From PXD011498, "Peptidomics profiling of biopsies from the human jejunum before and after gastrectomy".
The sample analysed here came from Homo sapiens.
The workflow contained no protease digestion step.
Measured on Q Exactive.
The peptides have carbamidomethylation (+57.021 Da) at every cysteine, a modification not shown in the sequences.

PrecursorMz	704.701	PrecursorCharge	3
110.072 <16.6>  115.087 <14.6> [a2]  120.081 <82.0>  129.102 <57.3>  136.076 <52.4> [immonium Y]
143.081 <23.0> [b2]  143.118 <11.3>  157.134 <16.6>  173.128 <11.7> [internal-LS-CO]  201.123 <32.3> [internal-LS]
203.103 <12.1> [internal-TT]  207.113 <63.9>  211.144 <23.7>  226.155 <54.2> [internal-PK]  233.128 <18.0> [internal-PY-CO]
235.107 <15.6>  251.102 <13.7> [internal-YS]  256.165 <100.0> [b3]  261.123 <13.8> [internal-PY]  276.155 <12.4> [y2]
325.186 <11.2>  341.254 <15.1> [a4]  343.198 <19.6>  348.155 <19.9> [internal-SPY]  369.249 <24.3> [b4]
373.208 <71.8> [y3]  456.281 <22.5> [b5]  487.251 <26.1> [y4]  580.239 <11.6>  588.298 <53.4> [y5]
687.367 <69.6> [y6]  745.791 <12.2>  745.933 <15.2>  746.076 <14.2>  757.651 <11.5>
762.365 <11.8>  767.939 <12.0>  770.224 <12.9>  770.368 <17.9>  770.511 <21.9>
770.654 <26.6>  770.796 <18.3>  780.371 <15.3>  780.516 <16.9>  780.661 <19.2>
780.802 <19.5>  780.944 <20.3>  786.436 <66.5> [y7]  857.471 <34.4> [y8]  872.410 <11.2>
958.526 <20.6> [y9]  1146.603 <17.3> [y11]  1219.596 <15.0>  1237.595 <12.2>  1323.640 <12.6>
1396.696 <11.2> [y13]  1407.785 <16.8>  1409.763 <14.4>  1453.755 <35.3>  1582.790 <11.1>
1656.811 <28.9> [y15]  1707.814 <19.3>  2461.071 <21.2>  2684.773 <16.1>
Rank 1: AALLSPYSYSTTAVVTNPKE - secure
Mods: none; Monoisotopic mass: 2111.0787 Da; Intensity explained: 52%; Bond coverage: 14 of 19; Protein match: Transthyretin (TTR, P02766); Residues: 128-147; Taxon: Homo sapiens; Order not fixed by the main ion series: P6-Y7, S8-Y9, S10-T11, K19-E20